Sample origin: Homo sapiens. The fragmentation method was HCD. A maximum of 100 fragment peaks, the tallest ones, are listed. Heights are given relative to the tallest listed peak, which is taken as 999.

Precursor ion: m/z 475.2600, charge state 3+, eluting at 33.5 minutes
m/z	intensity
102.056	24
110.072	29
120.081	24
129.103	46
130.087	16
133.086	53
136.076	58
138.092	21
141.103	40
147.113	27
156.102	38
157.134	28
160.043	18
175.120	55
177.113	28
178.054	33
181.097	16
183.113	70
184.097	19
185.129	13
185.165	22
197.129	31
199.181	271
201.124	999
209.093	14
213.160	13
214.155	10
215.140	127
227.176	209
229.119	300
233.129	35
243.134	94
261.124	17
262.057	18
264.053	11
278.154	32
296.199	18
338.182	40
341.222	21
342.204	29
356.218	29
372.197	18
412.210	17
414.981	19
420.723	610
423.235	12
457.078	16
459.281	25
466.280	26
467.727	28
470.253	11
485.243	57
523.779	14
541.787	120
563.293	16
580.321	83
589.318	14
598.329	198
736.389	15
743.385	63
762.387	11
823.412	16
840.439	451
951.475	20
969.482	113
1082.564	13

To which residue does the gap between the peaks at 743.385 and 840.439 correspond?
The residue mass of proline (P) is 97.053, which matches the gap of 97.054.

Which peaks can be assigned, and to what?
175.120 y1
338.182 y2
466.280 y3
580.321 y4
743.385 y5
372.197 y5++
840.439 y6
420.723 y6++
969.482 y7
485.243 y7++
1082.564 y8
541.787 y8++
598.329 y9++
229.119 b2
342.204 b3
563.293 y4-NH3
823.412 y6-NH3
412.210 y6-NH3++
951.475 y7-H2O
589.318 y9-H2O++
201.124 a2
199.181 internal LL-CO
215.140 internal LE-CO
227.176 internal LL
233.129 internal PY-CO
243.134 internal LE
261.124 internal PY
356.218 internal LLE
102.056 E immonium
136.076 Y immonium

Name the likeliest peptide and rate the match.
DLLLEPYNKYR (0.99)

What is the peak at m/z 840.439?
m/z 840.439 = y6; the last 6 residues (PYNKYR), charge 1+.

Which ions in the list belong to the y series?
y1, y2, y3, y4, y5, y6, y7, y8 and y9.